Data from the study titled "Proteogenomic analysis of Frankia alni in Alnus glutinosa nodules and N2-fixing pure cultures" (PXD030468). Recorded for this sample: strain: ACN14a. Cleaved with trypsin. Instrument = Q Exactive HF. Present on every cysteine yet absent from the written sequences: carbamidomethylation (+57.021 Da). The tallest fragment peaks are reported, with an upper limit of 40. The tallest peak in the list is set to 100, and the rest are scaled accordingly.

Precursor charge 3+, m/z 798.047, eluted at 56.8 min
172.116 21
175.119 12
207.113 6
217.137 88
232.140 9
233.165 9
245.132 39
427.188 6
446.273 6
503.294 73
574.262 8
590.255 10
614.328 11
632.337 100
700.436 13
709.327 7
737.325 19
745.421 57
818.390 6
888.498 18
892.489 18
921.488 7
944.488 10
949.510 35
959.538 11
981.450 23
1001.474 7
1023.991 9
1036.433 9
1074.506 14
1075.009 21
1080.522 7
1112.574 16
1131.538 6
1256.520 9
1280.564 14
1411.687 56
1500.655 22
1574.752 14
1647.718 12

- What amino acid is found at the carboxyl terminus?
  R, that is, arginine.

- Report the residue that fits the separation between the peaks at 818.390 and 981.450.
  The gap is 163.060, which matches tyrosine (Y), residue mass 163.063.

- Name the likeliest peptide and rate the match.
  MLFTSTHYPSDYGFIEGTLGR - secure

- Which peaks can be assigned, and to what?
  175.12 [y1] | 232.14 [y2] | 446.27 [y4] | 503.29 [y5] | 632.34 [y6] | 745.42 [y7] | 892.49 [y8] | 949.51 [y9] | 1112.57 [y10] | 1411.69 [y13] | 1574.75 [y14] | 1074.51 [y19++] | 245.13 [b2] | 818.39 [b7] | 981.45 [b8] | 1280.56 [b11] | 1500.66 [b13] | 1647.72 [b14] | 614.33 [y6-H2O] | 574.26 [b10-H2O++] | 217.14 [a2] | 1075.01 [y19++ iso1]